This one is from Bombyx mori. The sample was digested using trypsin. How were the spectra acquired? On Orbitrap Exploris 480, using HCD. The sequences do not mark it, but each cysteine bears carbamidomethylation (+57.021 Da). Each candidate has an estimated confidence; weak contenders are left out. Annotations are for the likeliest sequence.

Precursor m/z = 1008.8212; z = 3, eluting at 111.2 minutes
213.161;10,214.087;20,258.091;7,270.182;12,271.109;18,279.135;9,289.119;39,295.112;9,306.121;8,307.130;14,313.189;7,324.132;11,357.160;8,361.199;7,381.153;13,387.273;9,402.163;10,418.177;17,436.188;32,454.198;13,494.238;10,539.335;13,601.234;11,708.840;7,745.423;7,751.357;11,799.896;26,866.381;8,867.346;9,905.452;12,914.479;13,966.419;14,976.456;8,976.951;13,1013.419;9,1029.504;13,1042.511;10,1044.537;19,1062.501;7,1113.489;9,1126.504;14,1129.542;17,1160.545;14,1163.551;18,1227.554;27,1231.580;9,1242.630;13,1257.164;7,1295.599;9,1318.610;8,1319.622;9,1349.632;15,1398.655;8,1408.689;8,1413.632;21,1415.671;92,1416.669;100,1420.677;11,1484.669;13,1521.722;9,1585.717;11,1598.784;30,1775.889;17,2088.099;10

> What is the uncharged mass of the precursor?
The expression (m/z − 1.00728) × 3 evaluates to 3023.442 Da.

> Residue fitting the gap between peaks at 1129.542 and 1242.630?
The interval measures 113.088 and matches leucine or isoleucine (L/I), residue mass 113.084.

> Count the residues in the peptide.
It contains 27 residues.

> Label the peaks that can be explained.
- y3, 387.273
- y7, 745.423
- y8, 905.452
- y9, 1042.511
- y10, 1129.542
- y11, 1242.630
- y14, 1598.784
- y14++, 799.896
- b3, 324.132
- b4, 381.153
- b5, 494.238
- b8, 867.346
- b9, 966.419
- b10, 1113.489
- b3-H2O, 306.121
- b12-H2O, 1295.599
- b13-H2O, 1408.689
- b26-H2O++, 1416.669
- int. PCV, 357.160

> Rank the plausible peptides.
{"GEHGIEDEVFLSLPCVLSHCGVSDVIR": 0.99}
Probable second peptide in the scan: VLGYTAWTLM[Oxidation]DNFEWR [z=2] - b2 213.161, b3 270.182, y2 361.199, y5 751.357, y6 866.381, y7 1013.419, y8 1126.504, y9 1227.554, y10 1413.632, y11 1484.669, y12 1585.717